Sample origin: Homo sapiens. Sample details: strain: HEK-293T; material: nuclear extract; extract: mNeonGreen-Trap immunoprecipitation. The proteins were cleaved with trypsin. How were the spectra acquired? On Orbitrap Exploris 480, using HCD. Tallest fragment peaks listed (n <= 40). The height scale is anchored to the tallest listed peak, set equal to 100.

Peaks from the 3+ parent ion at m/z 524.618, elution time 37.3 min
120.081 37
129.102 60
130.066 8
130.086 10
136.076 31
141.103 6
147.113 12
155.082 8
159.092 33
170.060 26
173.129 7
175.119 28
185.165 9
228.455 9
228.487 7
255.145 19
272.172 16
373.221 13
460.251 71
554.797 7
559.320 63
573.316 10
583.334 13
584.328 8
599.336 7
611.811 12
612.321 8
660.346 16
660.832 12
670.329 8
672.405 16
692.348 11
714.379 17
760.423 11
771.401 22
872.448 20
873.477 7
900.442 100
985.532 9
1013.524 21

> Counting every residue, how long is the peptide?
Its length is 14 residues.

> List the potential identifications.
LIRSEDGEIVSTPR
Conf.: 0.99

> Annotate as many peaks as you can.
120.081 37 ?
129.102 60 ?
130.066 8 ?
130.086 10 ?
136.076 31 ?
141.103 6 ?
147.113 12 ?
155.082 8 ?
159.092 33 ?
170.060 26 ?
173.129 7 ?
175.119 28 y1
185.165 9 ?
228.455 9 ?
228.487 7 ?
255.145 19 y2-NH3
272.172 16 y2
373.221 13 y3
460.251 71 y4
554.797 7 ?
559.320 63 y5
573.316 10 ?
583.334 13 ?
584.328 8 ?
599.336 7 ?
611.811 12 ?
612.321 8 ?
660.346 16 ?
660.832 12 ?
670.329 8 ?
672.405 16 y6
692.348 11 ?
714.379 17 b6
760.423 11 ?
771.401 22 b7
872.448 20 a8
873.477 7 ?
900.442 100 b8
985.532 9 a9
1013.524 21 b9